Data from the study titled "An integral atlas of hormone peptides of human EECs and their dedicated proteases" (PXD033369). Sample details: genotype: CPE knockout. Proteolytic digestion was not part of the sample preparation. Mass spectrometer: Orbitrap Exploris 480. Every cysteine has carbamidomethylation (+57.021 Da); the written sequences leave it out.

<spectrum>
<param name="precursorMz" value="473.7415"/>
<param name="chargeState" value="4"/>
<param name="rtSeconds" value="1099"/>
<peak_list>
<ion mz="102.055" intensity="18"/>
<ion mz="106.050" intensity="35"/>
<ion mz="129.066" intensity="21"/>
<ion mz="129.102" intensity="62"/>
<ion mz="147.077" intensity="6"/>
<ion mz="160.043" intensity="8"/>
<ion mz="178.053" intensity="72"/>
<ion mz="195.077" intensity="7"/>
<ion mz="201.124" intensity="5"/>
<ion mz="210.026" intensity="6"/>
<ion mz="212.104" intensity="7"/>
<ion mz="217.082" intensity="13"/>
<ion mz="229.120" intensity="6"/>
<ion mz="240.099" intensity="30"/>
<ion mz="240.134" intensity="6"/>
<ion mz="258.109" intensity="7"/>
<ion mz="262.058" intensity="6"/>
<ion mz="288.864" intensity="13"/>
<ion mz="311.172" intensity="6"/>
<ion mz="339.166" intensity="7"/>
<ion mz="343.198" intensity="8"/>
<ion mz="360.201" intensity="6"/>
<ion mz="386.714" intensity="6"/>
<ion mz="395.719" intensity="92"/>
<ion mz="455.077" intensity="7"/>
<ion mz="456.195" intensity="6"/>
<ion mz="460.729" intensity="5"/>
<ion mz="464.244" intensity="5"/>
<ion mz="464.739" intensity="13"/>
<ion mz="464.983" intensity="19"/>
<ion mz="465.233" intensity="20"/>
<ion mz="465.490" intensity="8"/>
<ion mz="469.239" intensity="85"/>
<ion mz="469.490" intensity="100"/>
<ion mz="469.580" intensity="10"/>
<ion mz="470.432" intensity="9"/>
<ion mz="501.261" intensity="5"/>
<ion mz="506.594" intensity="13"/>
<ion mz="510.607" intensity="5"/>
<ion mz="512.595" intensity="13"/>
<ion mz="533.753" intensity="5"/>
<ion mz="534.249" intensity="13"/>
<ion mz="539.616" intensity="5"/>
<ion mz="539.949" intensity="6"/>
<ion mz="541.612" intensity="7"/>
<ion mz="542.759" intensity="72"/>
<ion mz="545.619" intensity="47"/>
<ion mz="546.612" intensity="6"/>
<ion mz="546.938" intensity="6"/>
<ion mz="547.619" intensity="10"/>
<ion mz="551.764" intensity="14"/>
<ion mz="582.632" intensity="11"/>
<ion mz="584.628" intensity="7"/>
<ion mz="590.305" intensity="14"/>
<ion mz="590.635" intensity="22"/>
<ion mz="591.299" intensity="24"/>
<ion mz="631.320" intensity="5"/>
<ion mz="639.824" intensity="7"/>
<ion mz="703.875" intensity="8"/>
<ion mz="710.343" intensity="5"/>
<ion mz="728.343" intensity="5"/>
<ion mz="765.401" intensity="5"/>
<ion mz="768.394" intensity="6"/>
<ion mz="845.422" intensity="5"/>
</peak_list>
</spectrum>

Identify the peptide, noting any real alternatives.
1. EQVEKNMKDAKDKLES, 99%

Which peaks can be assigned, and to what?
{"y1": 106.050, "y5": 591.299, "y6^2": 360.201, "y7^2": 395.719, "y11^2": 639.824, "y12^2": 703.875, "y12^3": 469.580, "y13^2": 768.394, "y13^3": 512.595, "y14^3": 545.619, "b2": 258.109, "b9^2": 551.764, "y2-H2O": 217.082, "y7-H2O^2": 386.714, "b2-H2O": 240.099, "b3-H2O": 339.166, "b6-H2O": 710.343, "b9-H2O^2": 542.759, "a1": 102.055, "parent-H2O^4": 469.239, "parent-NH3^4": 469.490, "parent^3": 631.320, "int. VE-CO": 201.124, "int. VE": 229.120}